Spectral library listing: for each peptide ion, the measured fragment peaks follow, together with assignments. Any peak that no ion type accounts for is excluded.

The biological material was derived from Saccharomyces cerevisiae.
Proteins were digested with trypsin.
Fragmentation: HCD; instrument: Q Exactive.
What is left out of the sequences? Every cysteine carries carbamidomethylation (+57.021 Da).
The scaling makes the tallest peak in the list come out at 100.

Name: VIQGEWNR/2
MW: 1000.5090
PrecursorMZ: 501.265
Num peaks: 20
158.092 4 y1-NH3
159.091 14 Imm-W
175.118 28 y1
185.164 100 a2
213.159 20 b2
242.149 12 internal-IQ
272.134 12 y2-NH3
289.161 16 y2
297.119 5 internal-QGE-H2O
315.129 3 internal-QGE
386.179 36 y6-H2O++
458.215 4 y3-NH3
475.240 29 y3
604.282 9 y4
644.279 3 y5-NH3
661.303 76 y5
771.351 18 y6-H2O
772.334 27 y6-NH3
789.362 90 y6
902.447 7 y7
Reliability: highly likely